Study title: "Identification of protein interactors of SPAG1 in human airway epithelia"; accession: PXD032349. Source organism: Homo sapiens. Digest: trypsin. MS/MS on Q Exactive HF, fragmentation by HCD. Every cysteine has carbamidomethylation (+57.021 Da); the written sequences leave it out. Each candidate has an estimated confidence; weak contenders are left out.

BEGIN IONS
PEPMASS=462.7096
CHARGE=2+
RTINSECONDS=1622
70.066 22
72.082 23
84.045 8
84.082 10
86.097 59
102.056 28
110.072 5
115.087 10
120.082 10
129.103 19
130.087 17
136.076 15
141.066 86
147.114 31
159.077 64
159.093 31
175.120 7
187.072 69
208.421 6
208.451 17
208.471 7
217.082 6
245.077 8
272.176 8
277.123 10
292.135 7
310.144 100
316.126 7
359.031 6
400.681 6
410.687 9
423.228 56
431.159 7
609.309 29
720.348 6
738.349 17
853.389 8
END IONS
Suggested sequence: ADEWLM(diox)K (strong)
Modified residues: dioxidation on M6
Elemental formula: C40H61N9O14S
Calculated mass: 923.4059 Da
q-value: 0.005
Stretches of unproven order: A1-D2
Peak identities:
310.144	y2
187.072	b2
159.077	a2
86.097	imm. L/I
423.228	y3
147.114	y1
159.093	imm. W
609.309	y4
102.056	imm. E
129.103	y1-H2O
738.349	y5
130.087	y1-NH3
277.123	internal-LM(diox)
84.082	imm. K-NH3
245.077	internal-DE
84.045	imm. E-H2O
292.135	y2-H2O
431.159	internal-DEW
720.348	y5-H2O
217.082	internal-DE-CO